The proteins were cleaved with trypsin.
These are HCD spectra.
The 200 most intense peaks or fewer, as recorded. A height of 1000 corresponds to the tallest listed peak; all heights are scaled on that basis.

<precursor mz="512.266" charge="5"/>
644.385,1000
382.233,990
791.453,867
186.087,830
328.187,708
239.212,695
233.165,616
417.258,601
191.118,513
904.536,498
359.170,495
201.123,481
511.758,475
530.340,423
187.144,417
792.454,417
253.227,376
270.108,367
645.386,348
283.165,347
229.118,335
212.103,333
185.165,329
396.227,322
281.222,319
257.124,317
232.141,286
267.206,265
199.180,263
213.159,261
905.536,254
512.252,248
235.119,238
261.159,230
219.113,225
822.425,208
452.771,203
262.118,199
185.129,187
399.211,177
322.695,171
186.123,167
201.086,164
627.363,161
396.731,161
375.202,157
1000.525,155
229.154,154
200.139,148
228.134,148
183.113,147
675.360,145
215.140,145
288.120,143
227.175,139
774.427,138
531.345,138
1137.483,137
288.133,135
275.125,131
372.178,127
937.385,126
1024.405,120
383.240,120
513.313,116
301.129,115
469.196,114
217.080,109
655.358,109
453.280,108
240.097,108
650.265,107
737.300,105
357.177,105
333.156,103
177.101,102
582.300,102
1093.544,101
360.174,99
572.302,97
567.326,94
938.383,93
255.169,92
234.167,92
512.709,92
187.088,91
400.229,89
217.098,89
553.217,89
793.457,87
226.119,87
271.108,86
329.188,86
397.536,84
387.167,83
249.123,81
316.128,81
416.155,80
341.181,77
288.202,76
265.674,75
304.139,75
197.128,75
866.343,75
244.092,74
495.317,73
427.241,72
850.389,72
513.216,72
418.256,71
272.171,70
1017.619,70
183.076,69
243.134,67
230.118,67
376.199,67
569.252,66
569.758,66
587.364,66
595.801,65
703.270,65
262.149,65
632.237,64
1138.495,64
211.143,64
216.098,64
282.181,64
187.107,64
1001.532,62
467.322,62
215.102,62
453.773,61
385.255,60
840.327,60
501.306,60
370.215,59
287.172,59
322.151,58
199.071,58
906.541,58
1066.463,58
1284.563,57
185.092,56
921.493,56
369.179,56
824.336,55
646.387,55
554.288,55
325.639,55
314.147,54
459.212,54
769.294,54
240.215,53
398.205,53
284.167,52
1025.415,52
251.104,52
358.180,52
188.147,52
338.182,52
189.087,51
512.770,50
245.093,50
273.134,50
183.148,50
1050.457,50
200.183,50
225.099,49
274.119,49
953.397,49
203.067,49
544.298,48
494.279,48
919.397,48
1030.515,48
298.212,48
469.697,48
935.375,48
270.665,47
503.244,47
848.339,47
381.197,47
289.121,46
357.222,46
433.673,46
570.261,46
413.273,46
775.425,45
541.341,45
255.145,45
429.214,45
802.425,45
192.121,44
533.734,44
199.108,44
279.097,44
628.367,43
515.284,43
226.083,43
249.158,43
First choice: ANAFLSPHHYDSEAILFNIK[+57.0215]GR
Confidence in the match: 40%
Could also be: another sequence or form (prob. 60%)
Matched peaks: 232.141 = y(2), 417.258 = y(3), 530.340 = y(4), 265.674 = y(4)^2, 644.385 = y(5), 322.695 = y(5)^2, 791.453 = y(6), 396.227 = y(6)^2, 904.536 = y(7), 452.771 = y(7)^2, 1017.619 = y(8), 186.087 = b(2), 257.124 = b(3), 400.229 = y(3)-NH3, 627.363 = y(5)-NH3, 774.427 = y(6)-NH3, 240.097 = b(3)-NH3, 387.167 = b(4)-NH3, 270.108 = int SEA-H2O, 288.120 = int SEA, 298.212 = int AIL, 304.139 = int SPH-H2O, 322.151 = int SPH, 333.156 = int NAF, 372.178 = int PHH, 375.202 = int LFN, 416.155 = int HYD, 459.212 = int SPHH, 553.217 = int HHYD, 650.265 = int PHHYD, 737.300 = int PHHYDS, 187.088 = b(2) 13C, 271.108 = int SEA-H2O 13C, 289.121 = int SEA 13C, 396.731 = y(6)^2 13C, 531.345 = y(4) 13C, 628.367 = y(5)-NH3 13C, 645.386 = y(5) 13C, 646.387 = y(5) 13C2, 775.425 = y(6)-NH3 13C, 792.454 = y(6) 13C, 793.457 = y(6) 13C2, 905.536 = y(7) 13C, 906.541 = y(7) 13C2